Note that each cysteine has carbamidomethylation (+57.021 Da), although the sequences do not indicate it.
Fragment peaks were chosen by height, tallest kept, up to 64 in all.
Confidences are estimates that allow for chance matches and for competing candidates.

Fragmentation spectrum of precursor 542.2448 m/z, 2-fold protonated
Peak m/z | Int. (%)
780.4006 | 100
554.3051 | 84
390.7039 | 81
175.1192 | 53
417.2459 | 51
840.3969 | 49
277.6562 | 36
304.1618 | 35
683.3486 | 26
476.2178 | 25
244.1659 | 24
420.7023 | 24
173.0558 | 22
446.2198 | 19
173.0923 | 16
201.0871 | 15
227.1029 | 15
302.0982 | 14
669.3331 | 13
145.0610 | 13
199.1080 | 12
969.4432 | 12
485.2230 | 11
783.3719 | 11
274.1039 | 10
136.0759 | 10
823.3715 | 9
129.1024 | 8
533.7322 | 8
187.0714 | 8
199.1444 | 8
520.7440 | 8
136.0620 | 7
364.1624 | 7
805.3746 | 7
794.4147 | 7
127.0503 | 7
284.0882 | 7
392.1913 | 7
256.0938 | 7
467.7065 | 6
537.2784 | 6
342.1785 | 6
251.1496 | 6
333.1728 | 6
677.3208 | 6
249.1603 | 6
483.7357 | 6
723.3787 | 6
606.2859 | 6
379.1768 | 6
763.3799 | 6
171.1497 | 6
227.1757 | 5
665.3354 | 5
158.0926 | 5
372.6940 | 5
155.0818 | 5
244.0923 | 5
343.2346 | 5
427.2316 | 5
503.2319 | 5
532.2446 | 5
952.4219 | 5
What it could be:
1. [Carbamyl]-AEGNDHIER [99%]
PTMs: carbamylation on the N-terminus
Calculated monoisotopic mass: 1082.4741 Da
Error: +0.9 ppm
Share of listed intensity explained: 46%
Precursor neutral mass: 1082.475 Da
Annotation: 158.0926: y(1)-17, 175.1192: y(1), 187.0714: int. EG, 244.0923: b(2), 251.1496: int. HI, 277.6562: y(4)^2, 304.1618: y(2), 392.1913: y(6)^2, 417.2459: y(3), 420.7023: y(7)^2, 476.2178: y(8)-18^2, 485.2230: y(8)^2, 533.7322: prec-17^2, 537.2784: y(4)-17, 554.3051: y(4), 669.3331: y(5), 783.3719: y(6), 823.3715: y(7)-17, 840.3969: y(7), 952.4219: y(8)-17, 969.4432: y(8)

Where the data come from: Material from Homo sapiens was analysed. Sample conditions: clinical group: histologically normal; time: adult; material: monocytes; extract: basic reversed-phase peptide fractionation; method: basic reversed-phase fractionation, LTQ Orbitrap Elite; fraction: 17. Digestion protease: trypsin. Peptides were fragmented with HCD.